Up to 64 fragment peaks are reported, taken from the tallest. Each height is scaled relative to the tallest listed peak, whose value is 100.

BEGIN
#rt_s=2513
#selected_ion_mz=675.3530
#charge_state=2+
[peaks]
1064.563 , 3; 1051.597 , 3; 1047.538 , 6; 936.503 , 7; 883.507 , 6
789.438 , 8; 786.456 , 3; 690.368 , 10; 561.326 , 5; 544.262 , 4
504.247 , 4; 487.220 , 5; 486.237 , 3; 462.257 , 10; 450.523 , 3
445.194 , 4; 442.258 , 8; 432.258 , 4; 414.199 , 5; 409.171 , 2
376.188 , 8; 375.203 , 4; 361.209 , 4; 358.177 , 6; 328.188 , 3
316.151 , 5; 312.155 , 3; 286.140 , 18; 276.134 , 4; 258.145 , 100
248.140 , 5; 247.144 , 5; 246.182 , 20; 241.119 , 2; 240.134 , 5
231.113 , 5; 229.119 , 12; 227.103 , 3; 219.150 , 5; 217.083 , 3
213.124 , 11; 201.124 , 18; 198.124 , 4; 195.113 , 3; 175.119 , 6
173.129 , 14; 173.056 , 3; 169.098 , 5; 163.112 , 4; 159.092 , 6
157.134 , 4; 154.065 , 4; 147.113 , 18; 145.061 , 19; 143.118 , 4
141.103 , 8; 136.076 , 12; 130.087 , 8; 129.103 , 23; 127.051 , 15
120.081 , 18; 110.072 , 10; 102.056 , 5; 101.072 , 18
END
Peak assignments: {"y1": 147.113, "y2": 246.182, "y3": 361.209, "y4": 462.257, "y5": 561.326, "y6": 690.368, "y7": 789.438, "y8": 936.503, "y9": 1064.563, "b1": 173.056, "b2": 286.140, "b3": 414.199, "y1-H2O": 129.103, "y1-NH3": 130.087, "y9-NH3": 1047.538, "a1": 145.061, "a2": 258.145, "int VT-CO": 173.129, "int VT": 201.124, "int TD": 217.083, "int FV-CO": 219.150, "int VE": 229.119, "int FV": 247.144, "int QF-CO": 248.140, "int QF": 276.134, "int VTD": 316.151, "int VEV": 328.188, "int FVE-H2O": 358.177, "int QFV": 375.203, "int FVE": 376.188, "int EVTD": 445.194, "int QFVE": 504.247, "immonium Q": 101.072, "immonium E": 102.056, "immonium F": 120.081}
Proposed sequence: (+57.02)-DLQFVEVTDVK
How sure: 80%
Could also be: D(+57.02)LQFVEVTDVK (confidence 10%)
These differ only in where the modification sits.
Protein: Fibronectin (FN1, Q28377); Protein positions: 912-922; Measured neutral mass: 1348.691 Da

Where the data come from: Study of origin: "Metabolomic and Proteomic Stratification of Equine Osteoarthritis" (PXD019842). Source species: Equus caballus. Sample details: material: synovial fluid; extract: native (no depletion). Digestion: trypsin. Instrument | Q Exactive.